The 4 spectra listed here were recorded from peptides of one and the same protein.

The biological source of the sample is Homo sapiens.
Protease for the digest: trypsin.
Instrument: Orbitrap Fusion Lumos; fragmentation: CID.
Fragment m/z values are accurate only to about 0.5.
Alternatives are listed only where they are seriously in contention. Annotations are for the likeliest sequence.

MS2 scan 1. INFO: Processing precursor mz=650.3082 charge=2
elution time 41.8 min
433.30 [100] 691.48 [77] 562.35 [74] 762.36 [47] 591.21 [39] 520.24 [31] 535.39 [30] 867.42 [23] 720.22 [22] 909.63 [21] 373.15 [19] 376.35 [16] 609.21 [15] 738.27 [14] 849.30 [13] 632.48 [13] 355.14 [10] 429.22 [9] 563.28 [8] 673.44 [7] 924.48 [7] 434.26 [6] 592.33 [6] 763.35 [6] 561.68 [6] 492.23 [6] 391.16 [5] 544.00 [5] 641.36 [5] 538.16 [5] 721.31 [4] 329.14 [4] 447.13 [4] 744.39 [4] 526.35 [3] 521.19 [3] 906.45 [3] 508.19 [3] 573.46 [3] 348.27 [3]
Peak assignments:
376.35,y1
433.30,y2
562.35,y3
691.48,y4
762.36,y5
909.63,y6
535.39,y7^2
391.16,b3
538.16,b4
609.21,b5
738.27,b6
867.42,b7
924.48,b8
673.44,y4-18
744.39,y5-18
373.15,b3-18
520.24,b4-18
591.21,b5-18
720.22,b6-18
849.30,b7-18
906.45,b8-18
641.36,precursor-18^2
434.26,y2 13C
521.19,b4-18 13C
563.28,y3 13C
592.33,b5-18 13C
721.31,b6-18 13C
763.35,y5 13C
Candidate peptides: {"ETC(cam)FAEEGK(tmt)": "99%"}

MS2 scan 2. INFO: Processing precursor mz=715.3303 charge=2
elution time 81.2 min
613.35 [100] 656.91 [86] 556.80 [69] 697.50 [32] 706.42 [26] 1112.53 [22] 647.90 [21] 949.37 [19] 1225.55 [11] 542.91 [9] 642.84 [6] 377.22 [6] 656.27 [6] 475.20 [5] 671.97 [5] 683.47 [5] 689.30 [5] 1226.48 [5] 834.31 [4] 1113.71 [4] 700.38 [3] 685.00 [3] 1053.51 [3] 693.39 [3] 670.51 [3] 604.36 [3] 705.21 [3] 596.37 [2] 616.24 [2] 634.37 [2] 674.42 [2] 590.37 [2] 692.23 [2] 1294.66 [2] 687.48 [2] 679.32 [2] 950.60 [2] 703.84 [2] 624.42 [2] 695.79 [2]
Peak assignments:
596.37,y5
1053.51,y9
377.22,b1
634.37,b3
705.21,b4
834.31,b5
949.37,b6
1112.53,b7
1225.55,b8
616.24,b3-18
1294.66,b9-18
706.42,precursor-18^2
1113.71,b7 13C
1226.48,b8 13C
Candidate peptides: {"(tmt)-M(ox)PC(cam)AEDYLSV": "99%"}

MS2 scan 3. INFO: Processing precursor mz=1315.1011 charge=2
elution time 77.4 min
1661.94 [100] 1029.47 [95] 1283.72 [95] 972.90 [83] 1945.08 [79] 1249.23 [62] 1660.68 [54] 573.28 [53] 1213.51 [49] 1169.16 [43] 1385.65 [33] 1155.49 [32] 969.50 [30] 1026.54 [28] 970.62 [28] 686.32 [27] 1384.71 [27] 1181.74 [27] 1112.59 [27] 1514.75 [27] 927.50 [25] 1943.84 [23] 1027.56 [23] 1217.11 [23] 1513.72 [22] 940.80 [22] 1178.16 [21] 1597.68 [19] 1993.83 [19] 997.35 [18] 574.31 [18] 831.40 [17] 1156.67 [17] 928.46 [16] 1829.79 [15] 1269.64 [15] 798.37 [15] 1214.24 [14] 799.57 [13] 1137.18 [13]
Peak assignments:
573.28,y6
686.32,y7
969.50,y10
798.37,b5
927.50,b6
1026.54,b7
1155.49,b8
1269.64,b9
1384.71,b10
1513.72,b11
1660.68,b12
1943.84,b15
972.90,b15^2
574.31,y6 13C
928.46,b6 13C
1027.56,b7 13C
1156.67,b8 13C
Candidate peptides: {"(tmt)-SHC(cam)IAEVENDEM(ox)PADLPSLAAD": "99%"}

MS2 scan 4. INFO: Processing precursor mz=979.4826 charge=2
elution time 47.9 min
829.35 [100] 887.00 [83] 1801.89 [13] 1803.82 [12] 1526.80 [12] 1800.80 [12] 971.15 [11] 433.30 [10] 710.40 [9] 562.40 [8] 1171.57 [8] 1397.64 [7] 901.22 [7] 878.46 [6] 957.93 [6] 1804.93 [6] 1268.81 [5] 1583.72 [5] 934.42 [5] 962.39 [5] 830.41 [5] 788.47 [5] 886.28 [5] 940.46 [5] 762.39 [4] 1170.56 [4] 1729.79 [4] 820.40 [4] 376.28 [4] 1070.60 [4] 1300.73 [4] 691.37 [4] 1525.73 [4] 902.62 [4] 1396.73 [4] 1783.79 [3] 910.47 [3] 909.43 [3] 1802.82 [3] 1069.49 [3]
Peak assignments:
376.28,y1
433.30,y2
562.40,y3
691.37,y4
762.39,y5
909.43,y6
1069.49,y7
1170.56,y8
829.35,y10^2
788.47,b5
1396.73,b10
1525.73,b11
Candidate peptides: {"ADDK(tmt)ETC(cam)FAEEGK(tmt)": "99%"}

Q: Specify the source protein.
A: Albumin (ALB, P02768).

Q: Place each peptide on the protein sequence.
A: SHCIAEVENDEMPADLPSLAAD (311-332), MPCAEDYLSV (470-479), ADDKETCFAEEGK (585-597), ETCFAEEGK (589-597).

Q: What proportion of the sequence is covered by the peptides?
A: The protein has 609 residues and they cover 45 of them (7%).